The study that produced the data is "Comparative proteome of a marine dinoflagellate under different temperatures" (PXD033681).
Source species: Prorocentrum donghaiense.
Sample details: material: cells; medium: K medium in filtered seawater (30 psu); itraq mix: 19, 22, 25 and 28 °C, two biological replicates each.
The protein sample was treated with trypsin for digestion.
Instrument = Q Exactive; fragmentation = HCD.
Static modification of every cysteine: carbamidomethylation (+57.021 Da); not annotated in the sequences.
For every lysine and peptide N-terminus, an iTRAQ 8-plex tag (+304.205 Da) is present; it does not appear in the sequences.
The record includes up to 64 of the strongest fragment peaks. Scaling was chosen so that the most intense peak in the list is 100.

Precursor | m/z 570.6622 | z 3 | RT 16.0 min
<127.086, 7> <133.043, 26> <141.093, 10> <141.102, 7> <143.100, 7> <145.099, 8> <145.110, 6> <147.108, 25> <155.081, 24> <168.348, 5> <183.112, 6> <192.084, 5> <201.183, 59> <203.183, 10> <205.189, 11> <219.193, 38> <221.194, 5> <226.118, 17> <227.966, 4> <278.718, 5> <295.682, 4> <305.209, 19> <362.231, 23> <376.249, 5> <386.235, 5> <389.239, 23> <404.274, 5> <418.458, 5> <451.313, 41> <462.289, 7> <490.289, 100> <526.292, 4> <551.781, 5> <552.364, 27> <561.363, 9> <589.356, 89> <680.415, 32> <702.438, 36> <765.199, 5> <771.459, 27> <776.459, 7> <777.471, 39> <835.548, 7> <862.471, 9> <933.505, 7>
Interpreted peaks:
m/z 451.313: y1
m/z 552.364: y2
m/z 680.415: y4
m/z 777.471: y5
m/z 389.239: y5²⁺
m/z 362.231: b1
m/z 490.289: b2
m/z 589.356: b3
m/z 702.438: b4
m/z 862.471: b5
m/z 933.505: b6
m/z 462.289: a2
m/z 561.363: a3
m/z 127.086: internal PG-CO
m/z 155.081: internal PG
m/z 226.118: internal APG
m/z 133.043: imm(C(cam))
m/z 305.209: whole tag
Leading candidate: GQVICAPGATK 99%
Mods: only the fixed ones
Elemental formula: C60[13C]14H128N20[15N]2O21S
Mass error: -6.3 ppm
Backbone bonds with an ion: 9 of 10
Observed mass: 1708.965 Da
Order not shown by the fragments: G8-A9